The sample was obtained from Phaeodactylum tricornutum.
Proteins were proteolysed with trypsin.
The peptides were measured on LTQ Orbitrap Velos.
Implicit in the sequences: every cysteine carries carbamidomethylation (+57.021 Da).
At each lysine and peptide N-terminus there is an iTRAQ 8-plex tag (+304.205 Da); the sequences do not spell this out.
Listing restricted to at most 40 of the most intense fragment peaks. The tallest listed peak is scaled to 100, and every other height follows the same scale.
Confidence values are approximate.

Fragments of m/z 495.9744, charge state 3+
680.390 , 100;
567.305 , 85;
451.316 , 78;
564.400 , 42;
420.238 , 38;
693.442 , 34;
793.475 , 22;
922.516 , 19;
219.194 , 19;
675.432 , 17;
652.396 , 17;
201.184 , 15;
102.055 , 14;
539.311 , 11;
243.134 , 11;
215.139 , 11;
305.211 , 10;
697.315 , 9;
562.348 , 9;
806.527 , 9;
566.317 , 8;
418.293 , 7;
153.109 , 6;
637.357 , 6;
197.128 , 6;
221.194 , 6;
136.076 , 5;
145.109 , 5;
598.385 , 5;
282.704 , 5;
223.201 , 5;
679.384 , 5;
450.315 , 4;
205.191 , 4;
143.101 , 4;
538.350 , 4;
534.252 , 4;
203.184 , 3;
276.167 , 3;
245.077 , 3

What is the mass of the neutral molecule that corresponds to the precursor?
The calculation (m/z − 1.00728) × 3 returns 1484.901 Da.

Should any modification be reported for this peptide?
Modifications to report: none.

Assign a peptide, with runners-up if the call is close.
DFLIELK
Confidence: high, 99%
Alternatives: none found

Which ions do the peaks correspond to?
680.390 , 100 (b3);
567.305 , 85 (b2);
451.316 , 78 (y1);
564.400 , 42 (y2);
420.238 , 38 (b1);
693.442 , 34 (y3);
793.475 , 22 (b4);
922.516 , 19 (b5);
219.194 , 19 (unknown);
675.432 , 17 (y3-H2O);
652.396 , 17 (a3);
201.184 , 15 (unknown);
102.055 , 14 (immonium E);
539.311 , 11 (a2);
243.134 , 11 (IE internal);
215.139 , 11 (IE-CO internal);
305.211 , 10 (intact tag);
697.315 , 9 (unknown);
562.348 , 9 (unknown);
806.527 , 9 (y4);
566.317 , 8 (unknown);
418.293 , 7 (unknown);
153.109 , 6 (unknown);
637.357 , 6 (unknown);
197.128 , 6 (unknown);
221.194 , 6 (unknown);
136.076 , 5 (unknown);
145.109 , 5 (unknown);
598.385 , 5 (unknown);
282.704 , 5 (y2++);
223.201 , 5 (unknown);
679.384 , 5 (unknown);
450.315 , 4 (unknown);
205.191 , 4 (unknown);
143.101 , 4 (unknown);
538.350 , 4 (unknown);
534.252 , 4 (unknown);
203.184 , 3 (unknown);
276.167 , 3 (unknown);
245.077 , 3 (unknown)

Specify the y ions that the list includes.
y1, y2, y3 and y4.

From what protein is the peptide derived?
Exportin-1 C-terminal domain-containing protein (PTTT1_LOCUS33301, A0A8J9TRF6), residues 129 to 135.

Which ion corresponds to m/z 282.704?
m/z: 282.704 | Ion: y2++ | Description: the last 2 residues (LK), charge 2+

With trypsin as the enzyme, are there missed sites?
No missed cleavages.